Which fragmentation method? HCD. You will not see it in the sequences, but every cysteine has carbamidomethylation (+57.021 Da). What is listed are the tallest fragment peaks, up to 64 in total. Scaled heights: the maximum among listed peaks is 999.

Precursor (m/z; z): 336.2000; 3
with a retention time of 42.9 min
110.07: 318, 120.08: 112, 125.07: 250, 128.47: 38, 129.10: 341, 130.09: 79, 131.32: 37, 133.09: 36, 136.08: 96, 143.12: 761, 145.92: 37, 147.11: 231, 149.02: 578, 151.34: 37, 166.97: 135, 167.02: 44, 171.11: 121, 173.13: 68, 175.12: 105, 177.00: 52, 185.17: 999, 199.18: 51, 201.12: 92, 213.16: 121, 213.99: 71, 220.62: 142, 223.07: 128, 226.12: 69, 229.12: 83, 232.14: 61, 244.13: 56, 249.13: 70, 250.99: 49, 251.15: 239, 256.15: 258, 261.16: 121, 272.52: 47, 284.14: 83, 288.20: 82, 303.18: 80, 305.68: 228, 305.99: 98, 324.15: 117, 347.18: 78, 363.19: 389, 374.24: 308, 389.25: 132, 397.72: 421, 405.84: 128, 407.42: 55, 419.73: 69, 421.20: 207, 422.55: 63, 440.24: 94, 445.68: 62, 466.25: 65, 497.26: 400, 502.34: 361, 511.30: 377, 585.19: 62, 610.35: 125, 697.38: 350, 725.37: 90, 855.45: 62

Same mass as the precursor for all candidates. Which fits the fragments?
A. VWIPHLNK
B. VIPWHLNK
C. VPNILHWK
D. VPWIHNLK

VIPWHLNK, option B.

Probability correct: 90%
Fragment matches:
110.07,imm(H)
129.10,y1-H2O
130.09,y1-NH3
147.11,y1
185.17,a2
213.16,b2
244.13,y2-NH3
261.16,y2
303.18,y7+++
374.24,y3
397.72,y6++
421.20,PWH internal
511.30,y4
697.38,y5